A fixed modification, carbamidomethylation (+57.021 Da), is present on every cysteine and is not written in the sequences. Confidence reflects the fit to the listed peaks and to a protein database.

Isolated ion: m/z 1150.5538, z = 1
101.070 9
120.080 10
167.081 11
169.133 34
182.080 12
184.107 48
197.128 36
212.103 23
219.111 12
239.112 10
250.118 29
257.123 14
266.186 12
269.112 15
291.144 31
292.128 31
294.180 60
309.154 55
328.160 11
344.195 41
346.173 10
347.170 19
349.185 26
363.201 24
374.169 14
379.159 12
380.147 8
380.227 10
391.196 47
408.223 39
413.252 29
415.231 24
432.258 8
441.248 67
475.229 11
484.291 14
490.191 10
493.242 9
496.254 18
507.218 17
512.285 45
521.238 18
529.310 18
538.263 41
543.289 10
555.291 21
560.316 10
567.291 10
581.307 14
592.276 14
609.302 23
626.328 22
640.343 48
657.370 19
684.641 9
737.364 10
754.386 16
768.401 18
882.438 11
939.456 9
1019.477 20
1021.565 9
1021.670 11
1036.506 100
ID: NPPVFAQQSY [confident, 99%]
Modifications: none
Formula: C53H75N13O16
Theoretical neutral mass: 1149.5455 Da
Intensity explained: 59%
Bonds covered: 9 of 9
From protein: Protocadherin Fat 1 (FAT1, Q14517)
Position in protein: 2279-2288
Precursor neutral mass: 1149.547 Da
Order taken from the database: none
Fragment ions:
101.070 9 immonium Q
120.080 10 immonium F
167.081 11 unknown
169.133 34 unknown
182.080 12 y1
184.107 48 a2
197.128 36 unknown
212.103 23 b2
219.111 12 unknown
239.112 10 unknown
250.118 29 unknown
257.123 14 unknown
266.186 12 unknown
269.112 15 y2
291.144 31 unknown
292.128 31 unknown
294.180 60 int. PPV
309.154 55 b3
328.160 11 int. AQQ
344.195 41 int. PVF
346.173 10 unknown
347.170 19 int. FAQ
349.185 26 unknown
363.201 24 unknown
374.169 14 unknown
379.159 12 y3-H2O
380.147 8 unknown
380.227 10 a4
391.196 47 unknown
408.223 39 b4
413.252 29 unknown
415.231 24 int. PVFA
432.258 8 unknown
441.248 67 int. PPVF
475.229 11 int. FAQQ
484.291 14 unknown
490.191 10 unknown
493.242 9 unknown
496.254 18 unknown
507.218 17 y4-H2O
512.285 45 int. PPVFA
521.238 18 unknown
529.310 18 unknown
538.263 41 b5-NH3
543.289 10 int. PVFAQ
555.291 21 b5
560.316 10 unknown
567.291 10 unknown
581.307 14 unknown
592.276 14 unknown
609.302 23 b6-NH3
626.328 22 b6
640.343 48 int. PPVFAQ
657.370 19 unknown
684.641 9 unknown
737.364 10 b7-NH3
754.386 16 b7
768.401 18 unknown
882.438 11 b8
939.456 9 y8
1019.477 20 y9-NH3
1021.565 9 unknown
1021.670 11 unknown
1036.506 100 y9

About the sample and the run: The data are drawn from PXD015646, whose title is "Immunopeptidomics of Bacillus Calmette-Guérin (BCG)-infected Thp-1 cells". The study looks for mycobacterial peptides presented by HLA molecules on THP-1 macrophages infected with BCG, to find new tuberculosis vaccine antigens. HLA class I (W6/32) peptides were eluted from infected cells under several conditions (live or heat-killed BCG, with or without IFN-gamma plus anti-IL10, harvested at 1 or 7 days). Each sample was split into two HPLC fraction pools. Sample details: organism: Homo sapiens infected with Mycobacterium bovis BCG; strain: THP-1; material: macrophage-like cells (PMA-differentiated); treatment: infection with BCG-GFP; extract: HLA class I-bound peptides (W6/32 immunoprecipitation); fraction: pooled odd HPLC fractions. The workflow contained no protease digestion step. Which instrument? Orbitrap Fusion Lumos.